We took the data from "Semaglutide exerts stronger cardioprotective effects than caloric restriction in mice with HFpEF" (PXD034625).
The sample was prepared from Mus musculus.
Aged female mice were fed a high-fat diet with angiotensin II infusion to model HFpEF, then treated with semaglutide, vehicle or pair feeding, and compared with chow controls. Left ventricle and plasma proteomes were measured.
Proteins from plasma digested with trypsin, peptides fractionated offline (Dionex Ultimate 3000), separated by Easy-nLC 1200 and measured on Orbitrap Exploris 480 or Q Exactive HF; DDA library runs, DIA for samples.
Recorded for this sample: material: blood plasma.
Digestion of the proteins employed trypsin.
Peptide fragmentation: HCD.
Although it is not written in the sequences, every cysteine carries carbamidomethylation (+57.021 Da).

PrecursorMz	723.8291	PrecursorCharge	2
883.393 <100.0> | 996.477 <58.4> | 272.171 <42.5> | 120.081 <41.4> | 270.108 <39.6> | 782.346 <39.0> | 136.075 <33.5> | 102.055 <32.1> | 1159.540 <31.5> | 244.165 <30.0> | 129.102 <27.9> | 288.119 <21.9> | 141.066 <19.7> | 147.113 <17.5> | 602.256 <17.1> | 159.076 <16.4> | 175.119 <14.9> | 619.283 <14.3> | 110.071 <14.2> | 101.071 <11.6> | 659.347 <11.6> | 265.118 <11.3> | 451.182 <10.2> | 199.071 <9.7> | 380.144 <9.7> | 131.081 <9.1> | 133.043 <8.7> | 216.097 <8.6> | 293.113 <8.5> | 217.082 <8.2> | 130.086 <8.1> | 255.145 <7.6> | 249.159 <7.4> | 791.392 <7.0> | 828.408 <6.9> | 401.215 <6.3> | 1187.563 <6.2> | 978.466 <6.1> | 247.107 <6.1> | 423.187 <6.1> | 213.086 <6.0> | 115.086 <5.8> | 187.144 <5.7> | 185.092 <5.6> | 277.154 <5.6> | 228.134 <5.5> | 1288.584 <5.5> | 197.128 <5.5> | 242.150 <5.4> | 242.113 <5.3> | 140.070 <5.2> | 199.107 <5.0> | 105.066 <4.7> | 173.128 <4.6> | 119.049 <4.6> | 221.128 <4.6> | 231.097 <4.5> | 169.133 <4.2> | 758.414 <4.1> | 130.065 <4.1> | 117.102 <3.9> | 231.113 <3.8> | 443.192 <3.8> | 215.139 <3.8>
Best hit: ASEYLTYW[Dioxidation]EPR
How sure: 90%
Monoisotopic mass: 1445.6463 Da | Mass error: -1.8 ppm | Bonds covered: 9 of 10 | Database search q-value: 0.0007 | Protein: Coagulation factor V (F5, O88783) | Protein positions: 1884-1894 | Taxon: Mus musculus | Observed mass: 1445.644 Da
Interpreted peaks:
175.119	y1
272.171	y2
401.215	y3
619.283	y4
782.346	y5
883.393	y6
996.477	y7
1159.540	y8
1288.584	y9
159.076	b2
288.119	b3
451.182	b4
255.145	y2-17
602.256	y4-17
978.466	y7-18
141.066	b2-18
270.108	b3-18
131.081	a2
423.187	a4
187.144	int. LT-28
197.128	int. LT-18
199.071	int. SE-18
215.139	int. LT
217.082	int. SE
247.107	int. TY-18
249.159	int. YL-28
265.118	int. TY
277.154	int. YL
293.113	int. EY
380.144	int. SEY
102.055	immonium E
136.075	immonium Y